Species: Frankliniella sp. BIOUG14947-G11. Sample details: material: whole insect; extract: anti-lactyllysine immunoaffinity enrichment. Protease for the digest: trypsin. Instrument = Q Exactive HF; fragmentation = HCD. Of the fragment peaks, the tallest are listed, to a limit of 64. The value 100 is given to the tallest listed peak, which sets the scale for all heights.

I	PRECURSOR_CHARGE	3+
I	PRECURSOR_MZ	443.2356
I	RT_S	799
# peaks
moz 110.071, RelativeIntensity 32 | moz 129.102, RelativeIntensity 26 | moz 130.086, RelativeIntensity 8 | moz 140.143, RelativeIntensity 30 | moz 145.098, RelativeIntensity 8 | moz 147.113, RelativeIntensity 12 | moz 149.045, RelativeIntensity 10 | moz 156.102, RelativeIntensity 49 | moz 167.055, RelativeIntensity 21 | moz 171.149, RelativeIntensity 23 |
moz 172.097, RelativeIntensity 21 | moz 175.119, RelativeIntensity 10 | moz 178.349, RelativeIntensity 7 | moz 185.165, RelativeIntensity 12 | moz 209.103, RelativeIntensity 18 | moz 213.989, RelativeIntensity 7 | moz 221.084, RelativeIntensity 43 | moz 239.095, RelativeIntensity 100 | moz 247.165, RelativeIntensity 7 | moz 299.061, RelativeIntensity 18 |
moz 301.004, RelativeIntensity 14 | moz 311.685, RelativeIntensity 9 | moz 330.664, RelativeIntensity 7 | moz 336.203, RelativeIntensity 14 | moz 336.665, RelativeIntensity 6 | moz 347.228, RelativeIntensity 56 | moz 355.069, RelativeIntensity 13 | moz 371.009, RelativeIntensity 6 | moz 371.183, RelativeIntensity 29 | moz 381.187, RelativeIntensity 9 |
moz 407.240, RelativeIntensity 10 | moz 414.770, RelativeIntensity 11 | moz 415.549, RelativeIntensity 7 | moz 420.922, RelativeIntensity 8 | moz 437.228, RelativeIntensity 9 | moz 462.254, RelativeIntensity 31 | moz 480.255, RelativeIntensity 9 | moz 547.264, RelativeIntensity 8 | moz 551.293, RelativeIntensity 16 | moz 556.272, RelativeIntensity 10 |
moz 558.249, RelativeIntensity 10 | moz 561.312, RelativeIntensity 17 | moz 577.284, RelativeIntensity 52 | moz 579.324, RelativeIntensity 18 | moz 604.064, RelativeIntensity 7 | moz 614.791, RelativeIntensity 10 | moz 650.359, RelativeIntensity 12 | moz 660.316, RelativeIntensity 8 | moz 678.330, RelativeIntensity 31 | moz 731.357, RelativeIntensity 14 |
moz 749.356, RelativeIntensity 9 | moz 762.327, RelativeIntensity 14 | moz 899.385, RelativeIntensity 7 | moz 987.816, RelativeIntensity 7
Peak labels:
| m/z | ion |
|---|---|
| 147.113 | y1+ +K |
| 347.228 | y2+ +K[Lactyl] |
| 462.254 | y3+ +D |
| 577.284 | y4+ +D |
| 678.330 | y5+ +T |
| 336.203 | b3+ +VVH |
| 407.240 | b4+ +A |
| 579.324 | b6+ +TA |
| 650.359 | b7+ +A |
| 129.102 | y1-H2O+ |
| 130.086 | y1-NH3+ |
| 660.316 | y5-H2O+ |
| 330.664 | y5-H2O++ |
| 731.357 | y6-H2O+ |
| 556.272 | y10-H2O++ |
| 561.312 | b6-H2O+ |
| 171.149 | a2+ |
| 437.228 | p-H2O+++ |
| 381.187 | internal HATA |
| 110.071 | Imm-H |
Proposed peptide: VVHATAATDDK[Lactyl]K
Confidence: good, 90%
Chemical formula: C56H94N16O21
Theoretical neutral mass: 1326.6779 Da
Explained intensity: 42%
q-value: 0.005